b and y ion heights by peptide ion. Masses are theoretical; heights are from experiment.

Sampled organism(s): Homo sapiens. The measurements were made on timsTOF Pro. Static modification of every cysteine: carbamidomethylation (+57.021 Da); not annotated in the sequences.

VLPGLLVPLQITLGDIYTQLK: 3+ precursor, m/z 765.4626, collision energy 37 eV
480.318 83 b5
593.402 96 b6
652.366 65 y5
937.499 100 y8
1030.666 59 b10
1151.631 23 y10

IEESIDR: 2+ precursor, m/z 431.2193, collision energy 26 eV
243.134 22 b2
290.146 34 y2
372.177 18 b3
403.230 16 y3
490.262 23 y4
619.305 100 y5
748.347 15 y6

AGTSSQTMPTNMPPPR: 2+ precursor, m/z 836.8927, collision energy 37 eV
404.178 97 b5
532.236 100 b6
597.318 44 y5
633.284 38 b7
861.377 51 b9
909.461 81 y8
1040.502 50 y9
1207.508 29 b12
1356.640 26 y12